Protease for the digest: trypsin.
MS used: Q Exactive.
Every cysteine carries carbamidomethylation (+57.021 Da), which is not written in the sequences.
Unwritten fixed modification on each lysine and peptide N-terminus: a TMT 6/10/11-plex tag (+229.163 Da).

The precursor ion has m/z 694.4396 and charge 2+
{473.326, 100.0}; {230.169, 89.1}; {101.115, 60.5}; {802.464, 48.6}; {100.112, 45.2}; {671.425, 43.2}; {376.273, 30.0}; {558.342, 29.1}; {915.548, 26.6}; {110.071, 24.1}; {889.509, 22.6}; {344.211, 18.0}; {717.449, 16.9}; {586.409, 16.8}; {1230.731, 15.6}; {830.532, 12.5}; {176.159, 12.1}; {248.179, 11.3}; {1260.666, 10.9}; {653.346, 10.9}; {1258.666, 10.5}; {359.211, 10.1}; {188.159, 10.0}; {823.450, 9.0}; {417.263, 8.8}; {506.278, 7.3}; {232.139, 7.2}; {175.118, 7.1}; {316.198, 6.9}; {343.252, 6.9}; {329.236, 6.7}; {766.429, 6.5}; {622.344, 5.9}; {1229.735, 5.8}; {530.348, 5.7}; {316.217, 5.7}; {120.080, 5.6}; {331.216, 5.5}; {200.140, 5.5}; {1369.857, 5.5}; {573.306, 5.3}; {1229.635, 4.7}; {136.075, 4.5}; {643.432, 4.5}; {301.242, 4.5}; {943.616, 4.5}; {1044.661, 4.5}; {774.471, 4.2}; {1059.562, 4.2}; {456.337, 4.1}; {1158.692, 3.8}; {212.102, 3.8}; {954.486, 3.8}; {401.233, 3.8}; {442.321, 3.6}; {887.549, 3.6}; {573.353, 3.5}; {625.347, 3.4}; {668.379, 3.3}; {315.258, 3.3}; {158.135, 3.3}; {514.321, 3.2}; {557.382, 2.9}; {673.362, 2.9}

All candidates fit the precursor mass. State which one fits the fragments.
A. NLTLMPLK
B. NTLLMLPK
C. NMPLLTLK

B. Matching b and y ions: 9 for A, 12 for B and 3 for C.

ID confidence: confident, 99%
Matched peaks: y2+ = 473.326 | cleaved tag = 230.169 | b5+ = 802.464 | b4+ = 671.425 | y1+ = 376.273 | b3+ = 558.342 | b6+ = 915.548 | b1+ = 344.211 | y4+ = 717.449 | y3+ = 586.409 | y5+ = 830.532 | a2+ = 417.263 | a3+ = 530.348 | a1+ = 316.217 | a4+ = 643.432 | y6+ = 943.616 | y7+ = 1044.661 | a5+ = 774.471 | a6+ = 887.549 | y7-NH3++ = 514.321